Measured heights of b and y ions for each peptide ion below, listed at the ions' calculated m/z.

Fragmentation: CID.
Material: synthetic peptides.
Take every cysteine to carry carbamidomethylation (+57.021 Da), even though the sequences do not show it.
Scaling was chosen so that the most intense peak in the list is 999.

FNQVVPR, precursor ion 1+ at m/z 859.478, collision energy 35
-----
262.119 / 250 [b(2)]
272.172 / 280 [y(2)]
371.240 / 90 [y(3)]
390.177 / 689 [b(3)]
470.309 / 180 [y(4)]
489.246 / 999 [b(4)]
588.314 / 529 [b(5)]
598.367 / 270 [y(5)]
685.367 / 40 [b(6)]
712.410 / 90 [y(6)]
-----

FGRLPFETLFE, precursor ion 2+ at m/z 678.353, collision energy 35
-----
295.129 / 440 [y(2)]
361.198 / 40 [b(3)]
408.213 / 50 [y(3)]
424.227 / 20 [b(7)^2]
474.282 / 230 [b(4)]
509.261 / 110 [y(4)]
531.293 / 619 [b(9)^2]
571.335 / 40 [b(5)]
576.308 / 90 [y(9)^2]
604.819 / 999 [y(10)^2]
638.303 / 60 [y(5)]
718.404 / 90 [b(6)]
785.372 / 10 [y(6)]
847.446 / 250 [b(7)]
882.424 / 130 [y(7)]
948.494 / 180 [b(8)]
995.508 / 50 [y(8)]
1061.578 / 979 [b(9)]
1208.631 / 90 [y(10)]
-----

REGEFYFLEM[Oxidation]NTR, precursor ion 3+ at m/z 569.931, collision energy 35
-----
276.167 / 20 [y(2)]
333.647 / 80 [y(5)^2]
390.210 / 200 [y(3)]
391.677 / 50 [b(6)^2]
463.724 / 130 [y(7)^2]
465.211 / 260 [b(7)^2]
472.215 / 30 [b(4)]
521.753 / 240 [b(8)^2]
537.245 / 160 [y(4)]
545.255 / 40 [y(8)^2]
586.275 / 90 [b(9)^2]
619.283 / 80 [b(5)]
659.792 / 70 [b(10)^2]
666.288 / 290 [y(5)]
683.311 / 20 [y(10)^2]
711.822 / 20 [y(11)^2]
716.814 / 50 [b(11)^2]
767.338 / 80 [b(12)^2]
779.372 / 120 [y(6)]
782.347 / 999 [b(6)]
926.440 / 30 [y(7)]
929.415 / 200 [b(7)]
1042.499 / 40 [b(8)]
-----

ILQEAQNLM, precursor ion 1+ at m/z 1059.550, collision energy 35
-----
484.277 / 20 [b(4)]
505.244 / 30 [y(4)]
555.314 / 60 [b(5)]
576.281 / 20 [y(5)]
683.372 / 90 [b(6)]
705.324 / 40 [y(6)]
797.415 / 200 [b(7)]
833.382 / 70 [y(7)]
910.499 / 999 [b(8)]
-----